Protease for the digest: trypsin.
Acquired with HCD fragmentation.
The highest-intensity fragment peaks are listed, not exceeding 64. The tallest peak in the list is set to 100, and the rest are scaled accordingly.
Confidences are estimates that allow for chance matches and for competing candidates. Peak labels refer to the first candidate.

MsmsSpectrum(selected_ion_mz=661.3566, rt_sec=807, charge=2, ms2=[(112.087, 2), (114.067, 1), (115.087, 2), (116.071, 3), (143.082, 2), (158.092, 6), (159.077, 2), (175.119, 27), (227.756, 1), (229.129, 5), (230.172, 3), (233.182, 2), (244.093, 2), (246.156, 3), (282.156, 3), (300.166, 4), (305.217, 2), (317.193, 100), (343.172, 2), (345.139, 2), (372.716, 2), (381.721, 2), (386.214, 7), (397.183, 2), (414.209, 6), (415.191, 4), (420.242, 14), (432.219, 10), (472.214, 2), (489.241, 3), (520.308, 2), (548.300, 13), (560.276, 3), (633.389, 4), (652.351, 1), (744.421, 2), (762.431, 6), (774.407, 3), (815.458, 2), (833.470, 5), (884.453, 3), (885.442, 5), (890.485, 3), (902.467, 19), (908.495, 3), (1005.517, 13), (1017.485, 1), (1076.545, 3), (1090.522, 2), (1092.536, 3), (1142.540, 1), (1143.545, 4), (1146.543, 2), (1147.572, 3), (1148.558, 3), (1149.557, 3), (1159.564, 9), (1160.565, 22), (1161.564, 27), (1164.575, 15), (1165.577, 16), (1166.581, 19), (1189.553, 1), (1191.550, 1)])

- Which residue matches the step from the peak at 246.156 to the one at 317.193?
  The gap equals 71.037 and corresponds to alanine (A), which has a residue mass of 71.037.

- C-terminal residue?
  Arginine (R)

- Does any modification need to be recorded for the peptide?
  Yes (a TMTpro tag on the N-terminus and deamidation on N7).

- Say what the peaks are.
  - y1, 175.119
- y2, 246.156
- y3, 317.193
- y4, 432.219
- y5, 489.241
- y6, 560.276
- y8, 774.407
- y9, 902.467
- b1, 420.242
- b2, 548.300
- b4, 762.431
- b5, 833.470
- b6, 890.485
- b7, 1005.517
- b8, 1076.545
- y1-NH3, 158.092
- y2-NH3, 229.129
- y3-NH3, 300.166
- y4-H2O, 414.209
- y4-NH3, 415.191
- y5-NH3, 472.214
- y9-H2O, 884.453
- y9-NH3, 885.442
- b4-H2O, 744.421
- b5-H2O, 815.458
- a2, 520.308
- a3, 633.389
- precursor-H2O 2+, 652.351
- int AA-CO, 115.087
- int AA, 143.082
- int AGN(deam), 244.093
- int TAGN(deam), 345.139
- imm. R-NH3, 112.087
- tag ion, 305.217

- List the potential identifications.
  - (tmtpro)-DQITAGN(deam)AAR	0.99

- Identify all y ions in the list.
  y1, y2, y3, y4, y5, y6, y8 and y9.

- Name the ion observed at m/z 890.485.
  What appears at m/z 890.485 is b6, namely the first 6 residues (DQITAG), charge 1+.